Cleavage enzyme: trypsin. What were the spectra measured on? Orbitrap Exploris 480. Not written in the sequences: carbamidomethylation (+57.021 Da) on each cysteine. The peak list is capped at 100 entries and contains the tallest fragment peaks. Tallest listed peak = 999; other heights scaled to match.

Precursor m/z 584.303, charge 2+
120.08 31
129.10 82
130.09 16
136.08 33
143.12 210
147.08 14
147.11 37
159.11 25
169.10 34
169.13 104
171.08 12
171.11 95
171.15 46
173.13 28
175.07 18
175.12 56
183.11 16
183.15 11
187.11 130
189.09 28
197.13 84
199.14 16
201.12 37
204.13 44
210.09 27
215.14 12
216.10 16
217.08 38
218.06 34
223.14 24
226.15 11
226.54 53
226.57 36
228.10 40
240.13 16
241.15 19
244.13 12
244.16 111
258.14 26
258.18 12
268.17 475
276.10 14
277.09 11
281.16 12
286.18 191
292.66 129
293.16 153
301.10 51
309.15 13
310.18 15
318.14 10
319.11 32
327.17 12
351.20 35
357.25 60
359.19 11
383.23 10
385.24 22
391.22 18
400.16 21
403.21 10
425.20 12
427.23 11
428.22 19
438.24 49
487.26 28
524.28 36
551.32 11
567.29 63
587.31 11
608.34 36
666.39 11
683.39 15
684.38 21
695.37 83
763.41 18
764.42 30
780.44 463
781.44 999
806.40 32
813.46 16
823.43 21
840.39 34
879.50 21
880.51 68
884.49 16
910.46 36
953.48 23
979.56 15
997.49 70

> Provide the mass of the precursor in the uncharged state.
A neutral mass of 1166.591 Da follows from (m/z − 1.00728) × 2.

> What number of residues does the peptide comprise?
12 residues in total.

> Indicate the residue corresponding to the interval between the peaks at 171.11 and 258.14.
Peak-to-peak difference 87.03; matches serine (S), residue mass 87.03.

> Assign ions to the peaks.
* 120.08 = F immonium
* 129.10 = y1-H2O
* 130.09 = y1-NH3
* 143.12 = a2
* 147.11 = y1
* 171.11 = b2
* 187.11 = y2-NH3
* 204.13 = y2
* 240.13 = b3-H2O
* 258.14 = b3
* 327.17 = b4-H2O
* 351.20 = y3
* 403.21 = y8-H2O++
* 438.24 = y4
* 551.32 = y5
* 608.34 = y6
* 695.37 = y7
* 806.40 = y8-NH3
* 823.43 = y8
* 910.46 = y9
* 997.49 = y10

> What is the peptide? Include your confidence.
GLSSQSGLSFGK
ID confidence: very high